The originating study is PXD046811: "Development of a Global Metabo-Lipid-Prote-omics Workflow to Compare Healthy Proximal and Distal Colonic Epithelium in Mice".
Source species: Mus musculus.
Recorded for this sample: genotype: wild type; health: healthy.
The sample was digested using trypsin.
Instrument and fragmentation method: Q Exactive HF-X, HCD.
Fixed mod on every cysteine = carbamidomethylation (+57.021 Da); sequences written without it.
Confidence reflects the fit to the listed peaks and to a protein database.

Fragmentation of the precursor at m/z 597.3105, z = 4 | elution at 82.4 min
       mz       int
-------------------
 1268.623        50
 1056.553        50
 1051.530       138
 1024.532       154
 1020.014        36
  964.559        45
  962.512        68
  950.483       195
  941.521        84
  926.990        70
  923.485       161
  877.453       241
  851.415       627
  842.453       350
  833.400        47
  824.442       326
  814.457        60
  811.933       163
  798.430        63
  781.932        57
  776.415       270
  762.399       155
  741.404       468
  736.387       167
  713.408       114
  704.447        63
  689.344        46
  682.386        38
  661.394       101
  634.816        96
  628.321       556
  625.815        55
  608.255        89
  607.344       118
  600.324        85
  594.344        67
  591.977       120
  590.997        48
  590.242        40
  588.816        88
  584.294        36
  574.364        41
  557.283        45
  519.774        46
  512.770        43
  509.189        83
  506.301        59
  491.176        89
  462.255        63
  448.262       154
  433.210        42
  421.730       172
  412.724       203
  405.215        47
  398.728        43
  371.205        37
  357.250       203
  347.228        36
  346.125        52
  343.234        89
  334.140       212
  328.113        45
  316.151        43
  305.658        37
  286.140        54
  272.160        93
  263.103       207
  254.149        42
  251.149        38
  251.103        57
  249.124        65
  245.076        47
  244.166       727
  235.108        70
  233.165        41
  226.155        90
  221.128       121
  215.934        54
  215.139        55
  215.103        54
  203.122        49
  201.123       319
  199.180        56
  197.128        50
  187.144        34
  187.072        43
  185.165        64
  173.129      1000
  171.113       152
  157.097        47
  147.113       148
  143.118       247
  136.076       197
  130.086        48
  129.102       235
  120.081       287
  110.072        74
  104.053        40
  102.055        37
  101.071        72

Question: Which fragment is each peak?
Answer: 147.11: y1, 357.25: y3, 704.45: y6, 682.39: y12++, 762.40: y13++, 811.93: y14++, 877.45: y15++, 926.99: y16++, 962.51: y17++, 1020.01: y18++, 201.12: b2, 129.10: y1-H2O, 130.09: y1-NH3, 173.13: a2, 286.14: int. DAV, 334.14: int. FDA, 433.21: int. VFDA, 101.07: imm. Q, 104.05: imm. M, 110.07: imm. H, 120.08: imm. F

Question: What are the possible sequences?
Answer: TVFDAVMVCSGHHIQPHLPLK (0.90); TVFDAVMVCSGHHIQPHLLPK (0.05)
Probable second peptide in the scan: GITFDSGGISIK (2+), giving 171.11: b2, 272.16: b3, 347.23: y3, 776.42: y8, 923.49: y9, 1024.53: y10